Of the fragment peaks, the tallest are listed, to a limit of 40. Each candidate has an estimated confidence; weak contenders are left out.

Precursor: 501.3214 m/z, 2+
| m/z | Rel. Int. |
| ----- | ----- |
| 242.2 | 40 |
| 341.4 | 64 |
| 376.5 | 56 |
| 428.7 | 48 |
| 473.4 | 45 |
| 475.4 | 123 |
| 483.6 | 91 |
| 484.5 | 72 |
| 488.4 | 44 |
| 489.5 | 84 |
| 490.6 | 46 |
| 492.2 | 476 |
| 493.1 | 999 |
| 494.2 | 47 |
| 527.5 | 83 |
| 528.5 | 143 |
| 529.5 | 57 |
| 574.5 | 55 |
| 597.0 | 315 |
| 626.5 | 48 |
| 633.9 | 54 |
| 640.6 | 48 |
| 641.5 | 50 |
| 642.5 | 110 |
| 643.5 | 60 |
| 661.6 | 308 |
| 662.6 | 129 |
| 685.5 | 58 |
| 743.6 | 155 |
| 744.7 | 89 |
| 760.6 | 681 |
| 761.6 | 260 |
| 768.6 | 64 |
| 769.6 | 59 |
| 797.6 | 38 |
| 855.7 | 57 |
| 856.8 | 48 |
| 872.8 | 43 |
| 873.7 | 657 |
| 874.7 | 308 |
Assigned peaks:
mz,ion
475.4,y4+
574.5,y5+
661.6,y6+
760.6,y7+
873.7,y8+
242.2,b2+
341.4,b3+
527.5,b5+
640.6,b6+
768.6,b7+
743.6,y7-NH3+
492.2,precursor-H2O++
662.6,y6+ M+1
744.7,y7-NH3+ M+1
761.6,y7+ M+1
874.7,y8+ M+1
Rank 1: KLVSVLQSK
Match confidence: near certain
Mods: none
Formula: C45H84N12O13
Error: +0.2 ppm
Cleavages seen: 7 of 8
Residues whose order the peaks leave open: S8-K9

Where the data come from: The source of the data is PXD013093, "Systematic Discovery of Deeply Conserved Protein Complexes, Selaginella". The sample analysed here came from Selaginella moellendorffii. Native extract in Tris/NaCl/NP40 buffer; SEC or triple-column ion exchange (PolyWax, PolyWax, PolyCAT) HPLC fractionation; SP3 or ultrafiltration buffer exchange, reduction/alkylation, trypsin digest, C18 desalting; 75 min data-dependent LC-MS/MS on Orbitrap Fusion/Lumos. The sample: run type: fraction series; material: green tissue; extract: native protein extract, size exclusion chromatography; fraction: SEC fraction 26. The digest was prepared with trypsin. These spectra were measured on Orbitrap Fusion Lumos. Low-resolution MS/MS; allow 0.5 m/z on fragment masses.